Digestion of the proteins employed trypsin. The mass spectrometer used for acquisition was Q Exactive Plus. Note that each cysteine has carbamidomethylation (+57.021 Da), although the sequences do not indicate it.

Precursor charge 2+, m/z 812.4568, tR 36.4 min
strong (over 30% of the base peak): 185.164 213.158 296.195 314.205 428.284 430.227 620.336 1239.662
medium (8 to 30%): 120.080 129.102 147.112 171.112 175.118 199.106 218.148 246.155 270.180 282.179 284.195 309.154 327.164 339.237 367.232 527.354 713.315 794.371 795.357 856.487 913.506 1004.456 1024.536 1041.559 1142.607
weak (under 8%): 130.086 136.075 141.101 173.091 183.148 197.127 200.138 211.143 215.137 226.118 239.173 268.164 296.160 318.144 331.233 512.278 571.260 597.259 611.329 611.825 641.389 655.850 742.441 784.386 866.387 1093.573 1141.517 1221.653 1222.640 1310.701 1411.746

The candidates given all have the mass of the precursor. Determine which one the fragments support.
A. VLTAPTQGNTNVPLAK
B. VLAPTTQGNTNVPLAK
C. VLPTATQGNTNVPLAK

A
Counting the matched b and y ions gives 18 for A, 14 for B and 13 for C.

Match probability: 99%
Peak identities: y1-H2O 129.10 | y1-NH3 130.09 | y1 147.11 | PT-CO internal 171.11 | TA internal 173.09 | PL-CO internal 183.15 | a2 185.16 | VP internal 197.13 | PT internal 199.11 | y2-H2O 200.14 | PL internal 211.14 | b2 213.16 | LT internal 215.14 | y2 218.15 | PLA internal 282.18 | b3-H2O 296.20 | PTQ-H2O internal 309.15 | b3 314.21 | PTQ internal 327.16 | y3 331.23 | b4-H2O 367.23 | y4 428.28 | y10-H2O(2+) 512.28 | y5 527.35 | y12-H2O(2+) 611.33 | y12-NH3(2+) 611.83 | y12(2+) 620.34 | y6 641.39 | y13(2+) 655.85 | y7 742.44 | y8 856.49 | y9 913.51 | y10-NH3 1024.54 | y10 1041.56 | y11 1142.61 | y12-H2O 1221.65 | y12-NH3 1222.64 | y12 1239.66 | y13 1310.70 | y14 1411.75